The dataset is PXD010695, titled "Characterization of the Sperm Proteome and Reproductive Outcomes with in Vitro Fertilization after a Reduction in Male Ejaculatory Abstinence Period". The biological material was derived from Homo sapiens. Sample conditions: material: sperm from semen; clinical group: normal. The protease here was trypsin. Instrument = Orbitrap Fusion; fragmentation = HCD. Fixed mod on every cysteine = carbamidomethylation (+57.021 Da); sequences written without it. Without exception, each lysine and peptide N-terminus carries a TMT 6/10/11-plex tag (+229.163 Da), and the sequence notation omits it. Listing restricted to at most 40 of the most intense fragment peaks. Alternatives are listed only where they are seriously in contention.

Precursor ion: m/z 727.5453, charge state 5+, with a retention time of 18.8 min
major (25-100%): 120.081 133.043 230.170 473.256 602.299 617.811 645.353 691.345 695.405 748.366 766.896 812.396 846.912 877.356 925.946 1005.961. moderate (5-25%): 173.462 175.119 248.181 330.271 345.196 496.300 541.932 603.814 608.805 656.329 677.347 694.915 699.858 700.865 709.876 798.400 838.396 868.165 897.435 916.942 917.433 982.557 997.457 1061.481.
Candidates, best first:
1. DQECDKFNQCGTCNEFKECHAIR: 99%
Elemental formula: C142[13C]12H240N41[15N]3O49S4 | Precursor mass error: +1.8 ppm | Matched intensity: 82% | Backbone bonds with an ion: 17 of 22 | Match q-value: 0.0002 | Taxon: Homo sapiens | Neutral mass: 3632.690 Da | Order not shown by the fragments: C4-D5, F16-E18, H20-I22
Matched peaks:
Imm-F	120.081
Imm-C(cam)	133.043
y_1+	175.119
tag ion	230.170
b_1+	345.196
b_2+	473.256
y_4+	496.300
b_3+	602.299
b_6-H2O++	608.805
b_6++	617.811
y_8++	645.353
y_5+	656.329
b_7++	691.345
y_9-H2O++	700.865
y_9++	709.876
b_8++	748.366
y_10++	766.896
b_9++	812.396
y_11-NH3++	838.396
y_11++	846.912
b_5+	877.356
y_12++	897.435
y_13-H2O++	916.942
y_13-NH3++	917.433
y_13++	925.946
y_14-NH3++	997.457
y_14++	1005.961
y_15-NH3++	1061.481